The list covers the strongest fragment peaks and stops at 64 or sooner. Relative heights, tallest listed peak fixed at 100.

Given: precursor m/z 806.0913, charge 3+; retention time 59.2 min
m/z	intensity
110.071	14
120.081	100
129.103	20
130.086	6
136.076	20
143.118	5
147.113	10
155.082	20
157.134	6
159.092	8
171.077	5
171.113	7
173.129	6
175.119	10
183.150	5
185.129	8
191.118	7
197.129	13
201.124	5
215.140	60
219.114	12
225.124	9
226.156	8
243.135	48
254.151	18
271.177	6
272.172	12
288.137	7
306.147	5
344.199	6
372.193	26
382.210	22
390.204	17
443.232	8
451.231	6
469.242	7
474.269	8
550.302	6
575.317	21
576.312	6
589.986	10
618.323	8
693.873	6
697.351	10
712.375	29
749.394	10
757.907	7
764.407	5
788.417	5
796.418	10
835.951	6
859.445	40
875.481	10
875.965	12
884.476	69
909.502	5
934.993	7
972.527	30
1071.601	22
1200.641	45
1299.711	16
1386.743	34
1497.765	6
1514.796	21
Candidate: ELFASTPGVQSVEVIFHTTTPR, firm
PTMs: none | Elemental formula: C109H170N28O34 | Mass error: +3.6 ppm | Cleavages seen: 17 of 21 | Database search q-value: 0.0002 | Order not fixed by the main ion series: E1-L2, A4-S5, G8-V9
Identified fragments:
120.08: imm(F)
884.48: y_16 2+
215.14: a_2
243.14: b_2
1200.64: y_10
859.45: y_7
1386.74: y_12
972.53: y_8
712.38: y_6
372.19: b_3-H2O
382.21: internal-PGVQ
1071.60: y_9
1514.80: y_13
575.32: y_5
155.08: internal-PG
254.15: internal-PGV
390.20: b_3
1299.71: y_11
110.07: imm(H)
219.11: internal-FA
875.97: y_16-NH3 2+
272.17: y_2
749.39: y_13-NH3 2+
175.12: y_1
225.12: b_2-H2O
443.23: b_4-H2O
474.27: y_4
934.99: y_17 2+
191.12: internal-FA-CO
469.24: internal-PGVQS
288.14: internal-FAS-H2O
757.91: y_13 2+
1497.77: y_13-NH3
693.87: y_12 2+
835.95: y_15 2+
306.15: internal-FAS

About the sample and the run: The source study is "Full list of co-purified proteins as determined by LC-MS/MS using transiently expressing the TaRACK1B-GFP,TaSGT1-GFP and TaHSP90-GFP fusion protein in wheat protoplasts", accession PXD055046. Organism of origin: Triticum aestivum. GFP-tagged wheat proteins TaRACK1B, TaSGT1 and TaHSP90 were transiently expressed in wheat protoplasts and immunoprecipitated to identify their co-purifying interacting proteins by LC-MS/MS. Each run holds the pull-down of one bait protein. Sample details: material: protoplasts; genotype: transient expression of TaSGT1-GFP; treatment: bait TaSGT1-GFP; time: 16 h after transfection; extract: immunoprecipitation eluate. The proteins were cleaved with trypsin. Fragmentation = HCD.